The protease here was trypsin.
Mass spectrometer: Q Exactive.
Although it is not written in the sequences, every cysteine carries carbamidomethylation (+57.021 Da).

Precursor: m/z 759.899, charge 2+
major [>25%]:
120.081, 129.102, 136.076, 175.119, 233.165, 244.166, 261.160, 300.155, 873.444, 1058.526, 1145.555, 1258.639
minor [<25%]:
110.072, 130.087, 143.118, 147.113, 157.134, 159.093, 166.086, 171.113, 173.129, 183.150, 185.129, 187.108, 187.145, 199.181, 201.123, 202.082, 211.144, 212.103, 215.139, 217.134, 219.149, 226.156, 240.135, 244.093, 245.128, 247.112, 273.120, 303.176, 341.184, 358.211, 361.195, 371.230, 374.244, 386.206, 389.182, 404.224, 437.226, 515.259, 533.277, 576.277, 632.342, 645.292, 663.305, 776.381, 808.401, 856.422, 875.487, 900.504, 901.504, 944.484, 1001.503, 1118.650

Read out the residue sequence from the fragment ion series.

The uncharged mass of the precursor at m/z 759.899 (2+) is 1517.783 Da.

y ions read from the C-terminal end; the starting point is water plus a proton (19.018):
y1 175.119: +156.101 = R
y2 303.176: +128.057 = Q
y3 404.224: +101.048 = T
y5 576.277: +172.053 = tentatively D + G, order unknown
y6 663.305: +87.028 = S
y8 873.444: +210.139 = tentatively L/I + P, order unknown
y9 944.484: +71.040 = A
y10 1001.503: +57.019 = G
y11 1058.526: +57.023 = G
y12 1145.555: +87.029 = S
y13 1258.639: +113.084 = L/I
From: last y ion; to: whole peptide (MH+); difference: 260.15 = tentatively F + L/I, order unknown

Starting from a proton (1.007), the b series reads from the N-terminus:
b2 261.160: +260.153 = tentatively F + L/I, order unknown
b3 374.244: +113.084 = L/I

Reading, N- to C-terminus: [gap 260.153]LSGGA[gap 210.139]S[gap 172.053]TQR (unresolved stretches are given as masses). Mass does not tell L from I, so L stands for either.

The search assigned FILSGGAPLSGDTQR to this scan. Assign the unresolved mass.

The gap of 260.153 is FI, calculated 260.152.
The gap of 210.139 is PL, calculated 210.137.
The gap of 172.053 is GD, calculated 172.048.
Calculated mass 1517.784 Da; observed 1517.783 Da.

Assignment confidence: near certain, 99%
Ions assigned: imm F = 120.081, internal-LS-CO = 173.129, y1 = 175.119, internal-PL-CO = 183.150, internal-LS = 201.123, internal-SGG = 202.082, internal-PL = 211.144, a2 = 233.165, b2 = 261.160, internal-SGGA = 273.120, y2 = 303.176, internal-ILSG = 371.230, b3 = 374.244, y3 = 404.224, y8++ = 437.226, y5 = 576.277, y6-H2O = 645.292, y6 = 663.305, y8-NH3 = 856.422, y8 = 873.444, y9 = 944.484, y10 = 1001.503, y11 = 1058.526, y12 = 1145.555, y13 = 1258.639